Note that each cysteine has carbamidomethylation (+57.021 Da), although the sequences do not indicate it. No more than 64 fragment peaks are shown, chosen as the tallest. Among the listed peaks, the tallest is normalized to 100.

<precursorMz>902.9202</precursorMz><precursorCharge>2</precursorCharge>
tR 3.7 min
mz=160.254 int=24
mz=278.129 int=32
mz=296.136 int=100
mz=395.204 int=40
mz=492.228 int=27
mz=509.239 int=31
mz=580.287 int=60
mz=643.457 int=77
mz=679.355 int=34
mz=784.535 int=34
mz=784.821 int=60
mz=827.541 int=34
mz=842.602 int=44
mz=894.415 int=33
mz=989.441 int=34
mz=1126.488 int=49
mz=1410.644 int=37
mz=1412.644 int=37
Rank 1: ASHVNAVHTMHQACNK (very likely, 90%)
PTMs: only the fixed ones | Calculated mass: 1803.8257 Da | Explained intensity: 61% | Bond coverage: 7 of 15 | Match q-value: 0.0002
Peak annotations: 278.129 is b3-18; 296.136 is b3; 395.204 is b4; 492.228 is y4; 509.239 is b5; 580.287 is b6; 679.355 is b7; 894.415 is parent-17^2; 989.441 is y8; 1126.488 is y9; 1410.644 is y12

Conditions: The proteins had been digested by trypsin. The instrument was Q Exactive HF.